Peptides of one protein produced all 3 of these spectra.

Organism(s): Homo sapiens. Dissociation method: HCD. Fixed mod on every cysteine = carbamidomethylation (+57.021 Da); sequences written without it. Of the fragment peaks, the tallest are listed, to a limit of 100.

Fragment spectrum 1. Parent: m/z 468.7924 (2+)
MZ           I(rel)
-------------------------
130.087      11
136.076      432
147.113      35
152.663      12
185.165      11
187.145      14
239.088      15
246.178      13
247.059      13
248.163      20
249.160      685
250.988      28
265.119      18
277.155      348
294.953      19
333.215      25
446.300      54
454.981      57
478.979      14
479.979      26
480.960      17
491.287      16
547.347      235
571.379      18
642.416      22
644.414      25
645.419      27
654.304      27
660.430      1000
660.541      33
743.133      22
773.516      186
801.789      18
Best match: YLLTISVK - 0.99
Ion assignments:
130.09: y1-NH3+
136.08: imm(Y)
147.11: y1+
249.16: a2+
277.16: b2+
333.22: y3+
446.30: y4+
491.29: b4+
547.35: y5+
642.42: y6-H2O+
660.43: y6+
773.52: y7+

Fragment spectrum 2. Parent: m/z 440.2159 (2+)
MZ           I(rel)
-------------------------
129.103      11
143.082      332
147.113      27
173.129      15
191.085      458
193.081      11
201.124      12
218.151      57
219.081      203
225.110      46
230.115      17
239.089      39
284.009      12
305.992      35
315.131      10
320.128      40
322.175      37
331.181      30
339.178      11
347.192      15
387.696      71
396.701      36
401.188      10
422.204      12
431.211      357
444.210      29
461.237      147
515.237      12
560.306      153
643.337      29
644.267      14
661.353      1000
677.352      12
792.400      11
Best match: SMTVNEAK - 0.99
Ion assignments:
129.10: y1-H2O+
147.11: y1+
191.09: a2+
201.12: y2-NH3+
218.15: y2+
219.08: b2+
315.13: internal-NEA
320.13: b3+
322.18: y6-H2O++
331.18: y6++
347.19: y3+
387.70: y7-H2O++
396.70: y7++
401.19: b4-H2O+
431.21: precursor-H2O++
444.21: y4-NH3+
461.24: y4+
560.31: y5+
643.34: y6-H2O+
644.27: b6-H2O+
661.35: y6+
792.40: y7+

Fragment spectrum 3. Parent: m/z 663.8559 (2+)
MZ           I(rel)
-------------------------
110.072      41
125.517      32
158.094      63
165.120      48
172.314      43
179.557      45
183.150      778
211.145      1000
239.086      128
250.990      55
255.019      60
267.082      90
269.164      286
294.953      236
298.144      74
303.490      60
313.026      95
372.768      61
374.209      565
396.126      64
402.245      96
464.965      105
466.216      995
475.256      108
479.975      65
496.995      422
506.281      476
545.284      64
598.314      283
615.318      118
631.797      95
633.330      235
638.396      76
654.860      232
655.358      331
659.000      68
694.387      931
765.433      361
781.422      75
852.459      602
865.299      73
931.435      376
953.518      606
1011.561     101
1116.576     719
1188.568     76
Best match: PLYTSAPSLQHL - 0.99
Ion assignments:
110.07: imm(H)
183.15: a2+
211.15: b2+
269.16: y2+
374.21: b3+
475.26: b4+
598.31: b11++
615.32: b6-H2O+
633.33: b6+
654.86: precursor-H2O++
655.36: precursor-NH3++
694.39: y6+
765.43: y7+
852.46: y8+
953.52: y9+
1116.58: y10+

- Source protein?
  Suppressor of cytokine signaling 2 (SOCS2, O14508).

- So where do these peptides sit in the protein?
  SMTVNEAK (52-59), YLLTISVK (80-87), PLYTSAPSLQHL (155-166).

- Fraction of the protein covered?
  The sequence coverage is 28 of 198 residues, equal to 14%.